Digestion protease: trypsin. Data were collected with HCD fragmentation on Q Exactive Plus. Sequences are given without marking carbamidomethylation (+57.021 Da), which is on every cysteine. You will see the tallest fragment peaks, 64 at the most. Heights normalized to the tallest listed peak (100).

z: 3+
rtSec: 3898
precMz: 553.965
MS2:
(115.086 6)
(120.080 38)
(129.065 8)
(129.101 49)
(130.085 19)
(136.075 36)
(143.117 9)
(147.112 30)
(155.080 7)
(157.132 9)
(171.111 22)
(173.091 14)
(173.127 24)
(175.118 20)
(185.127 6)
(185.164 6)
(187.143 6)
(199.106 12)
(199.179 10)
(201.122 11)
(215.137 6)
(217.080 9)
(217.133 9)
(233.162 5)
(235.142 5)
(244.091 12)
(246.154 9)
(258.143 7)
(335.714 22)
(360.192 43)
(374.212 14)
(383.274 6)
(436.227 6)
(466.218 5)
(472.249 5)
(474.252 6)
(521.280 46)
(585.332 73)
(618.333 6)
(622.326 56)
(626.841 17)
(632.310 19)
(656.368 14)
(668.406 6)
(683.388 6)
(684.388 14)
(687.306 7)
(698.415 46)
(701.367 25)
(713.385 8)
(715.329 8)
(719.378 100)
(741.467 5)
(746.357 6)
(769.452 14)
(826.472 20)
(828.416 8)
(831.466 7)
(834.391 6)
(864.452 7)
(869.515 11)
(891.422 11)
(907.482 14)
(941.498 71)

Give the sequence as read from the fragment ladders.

Precursor (3+) at m/z 553.965: neutral mass 1658.873 Da.

The y-ion series, read from the C-terminus, with a start of 19.018 (water plus a proton):
y1 175.118: +156.100 = R
y2 246.154: +71.036 = A
y3 374.212: +128.058 = Q
y4 521.280: +147.068 = F
y5 622.326: +101.046 = T
y6 719.378: +97.052 = P
y8 891.422: +172.044 = a gap that could be D + G
What remains between the final y ion and the whole peptide (MH+)? 768.46 = a gap (residues unknown)

b ions read from the N-terminal end; the starting point is a proton (1.007):
b? 383.274: +382.267 = a gap (residues unknown)
b? 585.332: +202.058 = a gap that could be A + M, or D + S
b? 698.415: +113.083 = L/I
b? 769.452: +71.037 = A
b? 826.472: +57.020 = G
b? 941.498: +115.026 = D

These singly charged ions give only part of the sequence: {382.267}{202.058}LAGDPTFQAR. Leu and Ile weigh the same, so both are written L.

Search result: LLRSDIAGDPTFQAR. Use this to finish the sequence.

382.267: LLR, 382.269 by calculation
202.058: SD, 202.059 by calculation
Peptide mass: 1658.874 Da (calculated).

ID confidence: firm, 99%
Fragment assignments:
175.12  y1
246.15  y2
374.21  y3
521.28  y4
622.33  y5
719.38  y6
360.19  y6^2
891.42  y8
383.27  b3
585.33  b5
698.42  b6
769.45  b7
826.47  b8
941.50  b9
701.37  y6-18
199.18  a2
129.07  internal AG
157.13  internal IA-28
171.11  internal PT-28
185.13  internal IA
199.11  internal PT
244.09  internal AGD
472.25  internal LRSD
120.08  immonium F